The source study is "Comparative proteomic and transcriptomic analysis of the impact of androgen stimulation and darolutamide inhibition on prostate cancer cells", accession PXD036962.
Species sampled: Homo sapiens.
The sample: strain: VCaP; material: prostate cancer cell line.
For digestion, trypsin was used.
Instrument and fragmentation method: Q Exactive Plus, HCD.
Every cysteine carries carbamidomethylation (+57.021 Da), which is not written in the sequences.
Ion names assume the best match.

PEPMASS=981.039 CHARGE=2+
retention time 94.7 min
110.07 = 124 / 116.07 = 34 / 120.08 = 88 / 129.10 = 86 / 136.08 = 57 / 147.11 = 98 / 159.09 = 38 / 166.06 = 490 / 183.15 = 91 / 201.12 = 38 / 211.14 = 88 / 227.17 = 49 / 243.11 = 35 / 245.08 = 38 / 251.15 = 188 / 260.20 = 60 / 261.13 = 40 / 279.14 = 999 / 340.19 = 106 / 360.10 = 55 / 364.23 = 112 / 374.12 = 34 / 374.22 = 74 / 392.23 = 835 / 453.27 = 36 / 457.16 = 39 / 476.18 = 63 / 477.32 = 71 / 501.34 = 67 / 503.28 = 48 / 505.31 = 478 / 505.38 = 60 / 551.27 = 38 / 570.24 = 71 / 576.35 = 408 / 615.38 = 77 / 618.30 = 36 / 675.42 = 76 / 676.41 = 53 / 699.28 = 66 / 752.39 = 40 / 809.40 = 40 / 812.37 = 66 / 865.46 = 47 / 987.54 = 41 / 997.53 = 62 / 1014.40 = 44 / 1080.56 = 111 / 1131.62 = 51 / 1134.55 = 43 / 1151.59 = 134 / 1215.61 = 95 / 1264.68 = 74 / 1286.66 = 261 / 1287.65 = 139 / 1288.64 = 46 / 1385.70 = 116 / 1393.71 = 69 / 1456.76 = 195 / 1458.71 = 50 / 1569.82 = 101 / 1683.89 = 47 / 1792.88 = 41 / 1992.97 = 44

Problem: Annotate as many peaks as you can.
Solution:
y1+ 147.11
y2+ 260.20
y4+ 501.34
y5+ 615.38
y10+ 1215.61
y11+ 1286.66
y12+ 1385.70
y13+ 1456.76
b1+ 166.06
b2+ 279.14
b3+ 392.23
b4+ 505.31
b5+ 576.35
b6+ 675.42
y1-H2O+ 129.10
b2-H2O+ 261.13
b3-H2O+ 374.22
b15-H2O+ 1683.89
a2+ 251.15
a3+ 364.23
a4+ 477.32
IL internal 227.17
NQ internal 243.11
DE internal 245.08
imm. H 110.07

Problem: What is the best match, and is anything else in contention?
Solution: [+27.9949]-HILLAVANDEELNQLLK
Chance of being right: 0.90

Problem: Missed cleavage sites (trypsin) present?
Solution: Zero missed sites.

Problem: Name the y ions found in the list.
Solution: y1, y2, y4, y5, y10, y11, y12 and y13.